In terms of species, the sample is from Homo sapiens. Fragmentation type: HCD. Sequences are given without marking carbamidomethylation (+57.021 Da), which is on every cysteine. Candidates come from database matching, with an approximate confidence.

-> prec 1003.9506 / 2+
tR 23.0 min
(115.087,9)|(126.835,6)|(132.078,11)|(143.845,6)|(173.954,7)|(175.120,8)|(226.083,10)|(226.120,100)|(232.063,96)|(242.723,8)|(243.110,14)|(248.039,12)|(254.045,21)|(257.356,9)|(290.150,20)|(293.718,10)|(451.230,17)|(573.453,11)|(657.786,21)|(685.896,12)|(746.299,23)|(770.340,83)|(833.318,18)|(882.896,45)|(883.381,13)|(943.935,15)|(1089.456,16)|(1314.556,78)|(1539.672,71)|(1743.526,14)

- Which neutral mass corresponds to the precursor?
  The calculation (m/z − 1.00728) × 2 returns 2005.887 Da.

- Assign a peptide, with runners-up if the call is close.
  NQPQPQPQQQSPEDDDR (confidence 99%)

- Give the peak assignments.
  y1+: 175.120
b2-NH3+: 226.083
int. QP: 226.120
b2+: 243.110
y2+: 290.150
int. QPQP: 451.230
y11++: 657.786
y6+: 746.299
y13++: 770.340
y15++: 882.896
y9+: 1089.456
y11+: 1314.556
y13+: 1539.672

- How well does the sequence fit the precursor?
  The theoretical m/z is 1003.9436, which gives an error of +7.0 ppm.

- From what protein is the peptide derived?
  Basic leucine zipper transcriptional factor ATF-like 3 (BATF3, Q9NR55), residues 21 to 37.

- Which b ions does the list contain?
  b2.